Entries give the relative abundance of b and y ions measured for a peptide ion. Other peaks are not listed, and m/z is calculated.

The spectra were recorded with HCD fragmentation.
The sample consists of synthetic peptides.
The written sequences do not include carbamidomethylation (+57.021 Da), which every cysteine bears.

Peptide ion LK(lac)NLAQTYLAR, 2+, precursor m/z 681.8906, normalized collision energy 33
> 175.12, 27 [y(1)]
> 246.16, 4 [y(2)]
> 314.21, 30 [b(2)]
> 359.24, 4 [y(3)]
> 428.25, 21 [b(3)]
> 522.30, 6 [y(4)]
> 541.33, 4 [b(4)]
> 623.35, 12 [y(5)]
> 625.35, 2 [y(10)²⁺]
> 751.41, 25 [y(6)]
> 822.45, 53 [y(7)]
> 935.53, 15 [y(8)]
> 1049.57, 100 [y(9)]
> 1249.69, 4 [y(10)]

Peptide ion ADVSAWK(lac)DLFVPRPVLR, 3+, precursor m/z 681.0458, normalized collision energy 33
> 175.12, 27 [y(1)]
> 187.07, 17 [b(2)]
> 286.14, 12 [b(3)]
> 369.24, 4 [y(6)²⁺]
> 373.17, 7 [b(4)]
> 418.78, 10 [y(7)²⁺]
> 484.32, 6 [y(4)]
> 492.31, 7 [y(8)²⁺]
> 548.85, 50 [y(9)²⁺]
> 606.37, 41 [y(10)²⁺]
> 706.42, 63 [y(11)²⁺]
> 737.48, 5 [y(6)]
> 799.46, 97 [y(12)²⁺]
> 834.98, 68 [y(13)²⁺]
> 878.50, 100 [y(14)²⁺]
> 928.03, 10 [y(15)²⁺]

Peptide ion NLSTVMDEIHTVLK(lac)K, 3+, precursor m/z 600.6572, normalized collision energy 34
> 147.11, 38 [y(1)]
> 228.13, 100 [b(2)]
> 315.17, 10 [b(3)]
> 347.23, 61 [y(2)]
> 399.25, 9 [y(6)²⁺]
> 460.31, 34 [y(3)]
> 559.38, 20 [y(4)]
> 577.82, 16 [y(9)²⁺]
> 643.34, 46 [y(10)²⁺]
> 660.43, 47 [y(5)]
> 692.88, 25 [y(11)²⁺]
> 743.40, 13 [y(12)²⁺]
> 786.92, 42 [y(13)²⁺]
> 797.49, 62 [y(6)]
> 910.57, 23 [y(7)]
> 1039.61, 11 [y(8)]
> 1154.64, 44 [y(9)]
> 1285.68, 45 [y(10)]
> 1384.75, 8 [y(11)]

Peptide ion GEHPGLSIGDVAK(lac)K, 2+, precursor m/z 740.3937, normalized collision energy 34
> 147.11, 22 [y(1)]
> 187.07, 3 [b(2)]
> 324.13, 93 [b(3)]
> 347.23, 43 [y(2)]
> 418.27, 18 [y(3)]
> 478.20, 6 [b(5)]
> 482.23, 2 [b(10)²⁺]
> 517.33, 22 [y(4)]
> 531.76, 2 [b(11)²⁺]
> 578.83, 14 [y(11)²⁺]
> 591.29, 9 [b(6)]
> 632.36, 4 [y(5)]
> 647.36, 11 [y(12)²⁺]
> 667.34, 2 [b(13)²⁺]
> 678.32, 7 [b(7)]
> 689.38, 20 [y(6)]
> 791.40, 5 [b(8)]
> 802.47, 10 [y(7)]
> 889.50, 18 [y(8)]
> 963.45, 19 [b(10)]
> 1002.58, 6 [y(9)]
> 1059.60, 17 [y(10)]
> 1062.52, 10 [b(11)]
> 1133.56, 22 [b(12)]
> 1156.66, 100 [y(11)]
> 1333.67, 9 [b(13)]

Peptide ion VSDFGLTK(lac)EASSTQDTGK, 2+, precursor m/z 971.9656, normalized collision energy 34
> 147.11, 16 [y(1)]
> 187.11, 11 [b(2)]
> 204.13, 52 [y(2)]
> 302.13, 53 [b(3)]
> 305.18, 47 [y(3)]
> 420.21, 44 [y(4)]
> 449.20, 6 [b(4)]
> 506.22, 18 [b(5)]
> 548.27, 23 [y(5)]
> 649.32, 35 [y(6)]
> 736.35, 43 [y(7)]
> 823.38, 70 [y(8)]
> 894.42, 93 [y(9)]
> 1023.46, 99 [y(10)]
> 1223.57, 71 [y(11)]
> 1324.62, 100 [y(12)]
> 1437.71, 18 [y(13)]
> 1494.73, 24 [y(14)]

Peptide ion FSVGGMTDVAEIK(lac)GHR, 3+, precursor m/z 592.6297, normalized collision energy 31
> 156.59, 1 [y(2)²⁺]
> 175.12, 34 [y(1)]
> 235.11, 73 [b(2)]
> 285.16, 2 [y(4)²⁺]
> 312.18, 13 [y(2)]
> 341.70, 2 [y(5)²⁺]
> 369.20, 60 [y(3)]
> 391.20, 4 [b(4)]
> 441.74, 7 [y(7)²⁺]
> 491.28, 12 [y(8)²⁺]
> 548.79, 9 [y(9)²⁺]
> 569.32, 48 [y(4)]
> 579.26, 1 [b(6)]
> 599.31, 22 [y(10)²⁺]
> 664.84, 12 [y(11)²⁺]
> 680.31, 1 [b(7)]
> 682.40, 35 [y(5)]
> 693.35, 28 [y(12)²⁺]
> 704.34, 2 [b(13)²⁺]
> 721.86, 65 [y(13)²⁺]
> 771.39, 29 [y(14)²⁺]
> 795.33, 4 [b(8)]
> 811.44, 48 [y(6)]
> 814.91, 15 [y(15)²⁺]
> 882.48, 100 [y(7)]
> 894.40, 1 [b(9)]
> 981.55, 26 [y(8)]
> 1096.57, 30 [y(9)]
> 1197.62, 34 [y(10)]
> 1328.66, 1 [y(11)]
> 1385.68, 1 [y(12)]
> 1442.71, 3 [y(13)]

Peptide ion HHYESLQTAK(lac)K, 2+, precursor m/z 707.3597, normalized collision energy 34
> 147.11, 16 [y(1)]
> 275.13, 100 [b(2)]
> 347.23, 59 [y(2)]
> 418.27, 23 [y(3)]
> 438.19, 10 [b(3)]
> 519.31, 28 [y(4)]
> 567.23, 10 [b(4)]
> 638.83, 69 [y(10)²⁺]
> 647.37, 9 [y(5)]
> 760.46, 9 [y(6)]
> 767.35, 7 [b(6)]
> 847.49, 19 [y(7)]
> 895.41, 12 [b(7)]
> 976.53, 29 [y(8)]
> 1067.49, 19 [b(9)]
> 1139.59, 93 [y(9)]
> 1267.61, 11 [b(10)]
> 1276.65, 18 [y(10)]

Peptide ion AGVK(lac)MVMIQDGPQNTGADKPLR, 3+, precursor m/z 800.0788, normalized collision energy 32
> 129.07, 8 [b(2)]
> 175.12, 100 [y(1)]
> 228.13, 16 [b(3)]
> 257.18, 14 [y(4)²⁺]
> 288.20, 19 [y(2)]
> 385.26, 58 [y(3)]
> 428.25, 48 [b(4)]
> 429.25, 22 [y(8)²⁺]
> 486.27, 12 [y(9)²⁺]
> 513.35, 49 [y(4)]
> 550.30, 3 [y(10)²⁺]
> 559.29, 20 [b(5)]
> 598.82, 6 [y(11)²⁺]
> 627.33, 39 [y(12)²⁺]
> 658.36, 27 [b(6)]
> 684.85, 23 [y(13)²⁺]
> 699.41, 2 [y(6)]
> 748.88, 35 [y(14)²⁺]
> 756.44, 46 [y(7)]
> 789.40, 18 [b(7)]
> 805.42, 22 [y(15)²⁺]
> 857.48, 20 [y(8)]
> 870.94, 50 [y(16)²⁺]
> 902.48, 4 [b(8)]
> 920.47, 47 [y(17)²⁺]
> 971.53, 19 [y(9)]
> 985.99, 41 [y(18)²⁺]
> 1007.49, 3 [b(19)²⁺]
> 1030.54, 1 [b(9)]
> 1086.05, 4 [y(19)²⁺]
> 1099.59, 4 [y(10)]
> 1196.64, 18 [y(11)]
> 1253.66, 32 [y(12)]
> 1368.69, 24 [y(13)]
> 1496.75, 7 [y(14)]
> 1740.87, 2 [y(16)]

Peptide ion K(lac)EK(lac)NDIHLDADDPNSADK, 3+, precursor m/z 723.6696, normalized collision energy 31
> 147.11, 54 [y(1)]
> 262.14, 18 [y(2)]
> 330.17, 59 [b(2)]
> 333.18, 16 [y(3)]
> 420.21, 6 [y(4)]
> 505.25, 47 [b(7)²⁺]
> 530.28, 16 [b(3)]
> 534.25, 4 [y(5)]
> 561.79, 3 [b(8)²⁺]
> 580.76, 6 [y(11)²⁺]
> 619.31, 24 [b(9)²⁺]
> 631.30, 100 [y(6)]
> 644.32, 10 [b(4)]
> 649.29, 35 [y(12)²⁺]
> 654.83, 3 [b(10)²⁺]
> 705.83, 7 [y(13)²⁺]
> 746.33, 30 [y(7)]
> 759.35, 38 [b(5)]
> 763.34, 3 [y(14)²⁺]
> 769.85, 12 [b(12)²⁺]
> 818.38, 5 [b(13)²⁺]
> 861.36, 10 [y(8)]
> 872.44, 35 [b(6)]
> 920.42, 31 [y(16)²⁺]
> 932.40, 22 [y(9)]
> 984.94, 15 [y(17)²⁺]
> 1009.49, 2 [b(7)]
> 1047.42, 41 [y(10)]
> 1122.58, 8 [b(8)]
> 1160.51, 54 [y(11)]
> 1297.57, 8 [y(12)]
> 1410.65, 2 [y(13)]

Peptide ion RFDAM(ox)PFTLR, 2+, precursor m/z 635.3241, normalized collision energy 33
> 175.12, 100 [y(1)]
> 288.20, 11 [y(2)]
> 389.25, 20 [y(3)]
> 419.20, 55 [b(3)]
> 490.24, 15 [b(4)]
> 633.37, 9 [y(5)]
> 637.28, 14 [b(5)]
> 851.44, 9 [y(7)]

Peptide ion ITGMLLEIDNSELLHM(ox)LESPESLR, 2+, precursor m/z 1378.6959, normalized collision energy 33
> 175.12, 32 [y(1)]
> 215.14, 22 [b(2)]
> 272.16, 50 [b(3)]
> 288.20, 16 [y(2)]
> 375.24, 28 [y(3)]
> 403.20, 73 [b(4)]
> 516.29, 55 [b(5)]
> 601.33, 59 [y(5)]
> 629.37, 16 [b(6)]
> 688.36, 100 [y(6)]
> 758.41, 27 [b(7)]
> 817.41, 34 [y(7)]
> 871.50, 11 [b(8)]
> 930.49, 59 [y(8)]
> 943.45, 15 [y(16)²⁺]
> 1077.52, 28 [y(9)]
> 1121.06, 11 [y(19)²⁺]
> 1214.58, 40 [y(10)]
> 1271.63, 11 [y(22)²⁺]
> 1327.67, 17 [y(11)]
> 1440.75, 15 [y(12)]
> 1656.83, 24 [y(14)]
> 1679.87, 14 [b(15)]
> 1770.87, 13 [y(15)]
> 1885.90, 12 [y(16)]
> 1998.98, 13 [y(17)]

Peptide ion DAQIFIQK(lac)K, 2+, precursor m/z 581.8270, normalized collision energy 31
> 147.11, 19 [y(1)]
> 187.07, 63 [b(2)]
> 294.69, 2 [y(4)²⁺]
> 315.13, 91 [b(3)]
> 347.23, 50 [y(2)]
> 368.22, 6 [y(5)²⁺]
> 428.21, 13 [b(4)]
> 475.29, 32 [y(3)]
> 488.79, 2 [y(7)²⁺]
> 508.77, 1 [b(8)²⁺]
> 524.31, 1 [y(8)²⁺]
> 575.28, 5 [b(5)]
> 588.37, 45 [y(4)]
> 688.37, 2 [b(6)]
> 735.44, 100 [y(5)]
> 816.43, 1 [b(7)]
> 848.52, 73 [y(6)]
> 976.58, 7 [y(7)]

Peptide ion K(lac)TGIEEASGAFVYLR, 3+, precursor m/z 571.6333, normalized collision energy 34
> 175.12, 61 [y(1)]
> 288.20, 13 [y(2)]
> 302.17, 16 [b(2)]
> 349.21, 4 [y(5)²⁺]
> 359.19, 17 [b(3)]
> 365.68, 6 [b(6)²⁺]
> 401.20, 9 [b(7)²⁺]
> 451.27, 77 [y(3)]
> 472.28, 18 [b(4)]
> 550.33, 79 [y(4)]
> 601.32, 23 [b(5)]
> 697.40, 100 [y(5)]
> 730.36, 32 [b(6)]
> 768.44, 25 [y(6)]
> 801.40, 6 [b(7)]
> 825.46, 49 [y(7)]
> 912.49, 43 [y(8)]
> 945.45, 4 [b(9)]
> 983.53, 9 [y(9)]
> 1016.49, 5 [b(10)]

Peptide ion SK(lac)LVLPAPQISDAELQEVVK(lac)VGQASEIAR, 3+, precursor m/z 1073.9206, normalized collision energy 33
> 175.12, 12 [y(1)]
> 201.12, 1 [b(3)²⁺]
> 246.16, 9 [y(2)]
> 288.16, 29 [b(2)]
> 359.24, 8 [y(3)]
> 401.24, 50 [b(3)]
> 488.28, 6 [y(4)]
> 500.31, 34 [b(4)]
> 575.31, 16 [y(5)]
> 613.39, 18 [b(5)]
> 646.35, 12 [y(6)]
> 774.41, 11 [y(7)]
> 781.48, 10 [b(7)]
> 831.43, 100 [y(8)]
> 930.50, 47 [y(9)]
> 1006.59, 2 [b(9)]
> 1119.68, 3 [b(10)]
> 1130.62, 37 [y(10)]
> 1220.14, 3 [y(22)²⁺]
> 1229.68, 37 [y(11)]
> 1304.18, 3 [y(24)²⁺]
> 1328.75, 12 [y(12)]
> 1457.80, 10 [y(13)]
> 1521.82, 4 [b(14)]
> 1585.85, 7 [y(14)]
> 1634.90, 2 [b(15)]
> 1698.94, 3 [y(15)]
> 1827.98, 2 [y(16)]
> 1899.02, 2 [y(17)]